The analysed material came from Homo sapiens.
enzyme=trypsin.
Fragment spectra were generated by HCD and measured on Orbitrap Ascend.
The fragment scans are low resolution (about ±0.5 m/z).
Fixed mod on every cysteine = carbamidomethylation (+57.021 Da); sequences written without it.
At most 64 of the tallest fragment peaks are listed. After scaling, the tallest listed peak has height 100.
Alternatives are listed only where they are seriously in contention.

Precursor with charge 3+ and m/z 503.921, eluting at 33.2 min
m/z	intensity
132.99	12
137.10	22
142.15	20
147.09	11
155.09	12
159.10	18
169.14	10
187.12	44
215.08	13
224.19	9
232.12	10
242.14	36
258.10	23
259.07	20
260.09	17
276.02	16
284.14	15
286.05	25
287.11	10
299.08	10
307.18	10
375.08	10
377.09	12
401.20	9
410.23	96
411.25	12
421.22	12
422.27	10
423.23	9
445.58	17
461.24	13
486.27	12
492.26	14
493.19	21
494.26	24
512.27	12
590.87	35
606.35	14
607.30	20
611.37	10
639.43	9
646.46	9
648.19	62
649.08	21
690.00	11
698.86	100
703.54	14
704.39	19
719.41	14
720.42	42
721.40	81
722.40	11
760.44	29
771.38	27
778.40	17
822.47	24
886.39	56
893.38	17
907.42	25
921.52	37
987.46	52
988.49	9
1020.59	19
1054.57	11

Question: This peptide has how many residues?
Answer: The peptide has 13 residues.

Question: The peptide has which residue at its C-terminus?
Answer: K, that is, lysine.

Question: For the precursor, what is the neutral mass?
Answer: With 1.00728 as the proton mass, (m/z − 1.00728) × 3 = 1508.741 Da.

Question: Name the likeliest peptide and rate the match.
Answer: {"LTDCVVMR[Label:13C(6)15N(4)]DPASK[Label:13C(6)15N(2)]": 0.99}

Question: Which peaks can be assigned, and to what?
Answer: y1-18 = 137.10; y1 = 155.09; a2 = 187.12; b2 = 215.08; y2-18 = 224.19; y2 = 242.14; y4 = 410.23; y4+i = 411.25; y8(2+) = 461.24; b8(2+) = 493.19; y10(2+) = 590.87; y11(2+) = 648.19; y12(2+) = 698.86; y7 = 822.47; y8 = 921.52; y9 = 1020.59

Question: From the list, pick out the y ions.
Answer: y1, y2, y4, y7, y8, y9, y10, y11 and y12.

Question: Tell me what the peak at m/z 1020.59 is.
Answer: The ion y9 accounts for m/z 1020.59: the last 9 residues (VVMRDPASK), charge 1+.

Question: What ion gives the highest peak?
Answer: The signal at m/z 698.86 is annotated y12(2+): the last 12 residues (TDCVVMRDPASK), charge 2+.

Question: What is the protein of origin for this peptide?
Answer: Heterogeneous nuclear ribonucleoproteins A2/B1 (HNRNPA2B1, P22626), residues 47 to 59.